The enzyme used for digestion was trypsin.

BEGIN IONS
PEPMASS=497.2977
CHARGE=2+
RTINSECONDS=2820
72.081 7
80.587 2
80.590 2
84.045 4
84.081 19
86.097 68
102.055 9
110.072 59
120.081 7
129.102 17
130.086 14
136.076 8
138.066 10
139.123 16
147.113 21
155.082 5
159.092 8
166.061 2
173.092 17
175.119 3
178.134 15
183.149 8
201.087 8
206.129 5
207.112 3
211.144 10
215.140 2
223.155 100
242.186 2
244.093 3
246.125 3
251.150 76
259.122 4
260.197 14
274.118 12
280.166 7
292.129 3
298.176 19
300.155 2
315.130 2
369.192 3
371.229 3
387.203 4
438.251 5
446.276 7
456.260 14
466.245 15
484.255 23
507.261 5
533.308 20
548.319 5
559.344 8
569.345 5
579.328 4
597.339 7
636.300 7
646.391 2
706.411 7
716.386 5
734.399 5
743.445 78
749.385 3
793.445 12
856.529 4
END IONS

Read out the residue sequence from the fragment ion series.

The precursor's neutral mass is 992.581 Da, given m/z 497.2977 and charge 2+.

y series (read from the C-terminus; start 19.018, water plus a proton):
y1 147.113: +128.095 = K
y2 260.197: +113.084 = L/I
y3 446.276: +186.079 = W
y4 533.308: +87.032 = S
y5 646.391: +113.083 = L/I
y6 743.445: +97.054 = P
y7 856.529: +113.084 = L/I
Going from the last y ion to the whole peptide (MH+): 137.06 = H

Reading from the N-terminal end, the b series starts at a proton (1.007):
b2 251.150: +250.143 = a gap, perhaps H + L/I
b? 548.319: +297.169 = a gap, left open
b? 734.399: +186.080 = W
Final b -> MH+ less water: 241.18 = a gap, perhaps K + L/I

Match = HLPISWIK, mass (calc.) = 992.581 Da. Caveat: nothing in these steps tells L from I.

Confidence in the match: almost certain, 99%
Peak annotations:
147.113 → y1
260.197 → y2
446.276 → y3
533.308 → y4
646.391 → y5
743.445 → y6
856.529 → y7
251.150 → b2
548.319 → b5
734.399 → b6
129.102 → y1-H2O
130.086 → y1-NH3
242.186 → y2-H2O
716.386 → b6-H2O
223.155 → a2
183.149 → int. LP-CO
211.144 → int. LP
246.125 → int. SW-CO
274.118 → int. SW
280.166 → int. PIS-H2O
298.176 → int. PIS
369.192 → int. ISW-H2O
387.203 → int. ISW
484.255 → int. PISW
597.339 → int. PISWI
84.081 → immonium K-NH3
86.097 → immonium L/I
110.072 → immonium H
159.092 → immonium W